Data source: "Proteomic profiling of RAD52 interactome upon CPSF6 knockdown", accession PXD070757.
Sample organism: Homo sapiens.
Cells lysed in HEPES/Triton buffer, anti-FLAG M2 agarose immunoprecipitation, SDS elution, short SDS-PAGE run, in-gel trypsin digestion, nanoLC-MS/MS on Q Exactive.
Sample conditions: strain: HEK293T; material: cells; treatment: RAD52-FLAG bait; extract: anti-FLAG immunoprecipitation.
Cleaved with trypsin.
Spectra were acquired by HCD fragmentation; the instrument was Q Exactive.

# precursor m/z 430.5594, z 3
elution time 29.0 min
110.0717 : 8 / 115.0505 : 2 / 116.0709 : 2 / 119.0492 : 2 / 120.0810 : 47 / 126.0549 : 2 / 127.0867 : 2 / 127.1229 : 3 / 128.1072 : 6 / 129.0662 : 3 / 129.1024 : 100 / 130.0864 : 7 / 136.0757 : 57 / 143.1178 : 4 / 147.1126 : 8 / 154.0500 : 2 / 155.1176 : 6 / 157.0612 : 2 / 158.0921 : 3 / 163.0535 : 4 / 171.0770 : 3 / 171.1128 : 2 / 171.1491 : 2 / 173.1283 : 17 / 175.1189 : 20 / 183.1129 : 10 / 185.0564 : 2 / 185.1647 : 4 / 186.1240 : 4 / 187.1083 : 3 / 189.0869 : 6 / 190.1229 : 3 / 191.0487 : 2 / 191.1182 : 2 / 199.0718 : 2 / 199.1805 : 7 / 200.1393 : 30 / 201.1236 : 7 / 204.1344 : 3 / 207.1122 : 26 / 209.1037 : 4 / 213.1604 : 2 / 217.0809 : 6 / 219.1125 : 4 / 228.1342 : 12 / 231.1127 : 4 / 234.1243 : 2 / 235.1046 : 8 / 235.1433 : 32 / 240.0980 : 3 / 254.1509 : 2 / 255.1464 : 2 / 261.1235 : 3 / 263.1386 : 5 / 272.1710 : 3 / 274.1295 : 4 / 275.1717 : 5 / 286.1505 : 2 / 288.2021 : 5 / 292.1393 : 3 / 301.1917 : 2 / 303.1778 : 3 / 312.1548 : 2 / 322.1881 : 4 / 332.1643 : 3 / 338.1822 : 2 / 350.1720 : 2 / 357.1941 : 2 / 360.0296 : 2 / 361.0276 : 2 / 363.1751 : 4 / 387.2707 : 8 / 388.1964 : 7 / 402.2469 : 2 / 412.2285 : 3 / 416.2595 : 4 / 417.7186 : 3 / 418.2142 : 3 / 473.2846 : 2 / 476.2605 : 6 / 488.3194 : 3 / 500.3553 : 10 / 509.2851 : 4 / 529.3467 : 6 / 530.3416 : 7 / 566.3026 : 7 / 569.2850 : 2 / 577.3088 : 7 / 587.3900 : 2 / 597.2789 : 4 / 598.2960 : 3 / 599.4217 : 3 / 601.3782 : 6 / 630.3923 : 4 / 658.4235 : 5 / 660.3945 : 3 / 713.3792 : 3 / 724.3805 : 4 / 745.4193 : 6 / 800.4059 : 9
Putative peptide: (cam)-VAYVSFGPHAGK
Confidence in the match: 70%
Lower-ranked matches: other (confidence 30%)
Neutral mass: 1288.656 Da
Fragment matches:
ion	m/z
imm(H)	110.0717
imm(F)	120.0810
internal-AG	129.0662
a1	129.1024
y1-NH3	130.0864
imm(Y)	136.0757
y1	147.1126
y2-H2O	186.1240
y2-NH3	187.1083
a2	200.1393
y2	204.1344
internal-HA	209.1037
b2	228.1342
internal-YV-CO	235.1433
y5++	255.1464
internal-YV	263.1386
y3	275.1717
internal-GPH	292.1393
internal-YVS	350.1720
y7++	357.1941
internal-GPHA	363.1751
y4	412.2285
y5	509.2851
y6	566.3026
b5	577.3088
y7	713.3792
b6	724.3805
y8	800.4059